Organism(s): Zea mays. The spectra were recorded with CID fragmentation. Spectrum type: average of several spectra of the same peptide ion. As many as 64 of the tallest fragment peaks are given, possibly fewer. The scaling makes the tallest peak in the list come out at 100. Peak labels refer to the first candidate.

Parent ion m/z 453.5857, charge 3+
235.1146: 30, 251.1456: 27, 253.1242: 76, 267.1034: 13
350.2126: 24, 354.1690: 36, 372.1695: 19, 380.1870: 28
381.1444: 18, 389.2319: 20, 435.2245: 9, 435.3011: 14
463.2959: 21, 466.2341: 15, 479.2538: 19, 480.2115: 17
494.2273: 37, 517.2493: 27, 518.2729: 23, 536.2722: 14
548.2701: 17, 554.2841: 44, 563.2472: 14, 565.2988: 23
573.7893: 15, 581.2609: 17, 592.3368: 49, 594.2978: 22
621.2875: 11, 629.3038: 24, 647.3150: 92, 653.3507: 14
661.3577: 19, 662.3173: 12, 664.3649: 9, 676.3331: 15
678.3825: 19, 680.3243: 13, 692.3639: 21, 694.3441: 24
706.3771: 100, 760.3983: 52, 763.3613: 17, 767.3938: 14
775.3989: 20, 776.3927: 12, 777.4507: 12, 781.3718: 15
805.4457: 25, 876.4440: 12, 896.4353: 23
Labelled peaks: 253.12 -> y2 +PH, 354.17 -> y3 +T, 554.28 -> y5 +TV, 653.35 -> y6 +V, 767.39 -> y7 +N, 896.44 -> y8 +E, 517.25 -> y9²⁺ +H, 573.79 -> y10²⁺ +L, 463.30 -> b4, 592.34 -> b5 +E, 706.38 -> b6 +N, 805.45 -> b7 +V, 235.11 -> y2-H2O, 435.22 -> y4-H2O, 536.27 -> y5-H2O, 435.30 -> a4, 678.38 -> a6, 777.45 -> a7, 350.21 -> int. VLH, 380.19 -> int. LHE, 381.14 -> int. HEN, 479.25 -> int. VLHE, 480.21 -> int. HENV, 494.23 -> int. LHEN
Proposed sequence: LVLHENVTVTPH (0.99)
Mods: none | Formula: C61H99N17O18 | Theoretical neutral mass: 1357.7354 Da | Explained intensity: 54%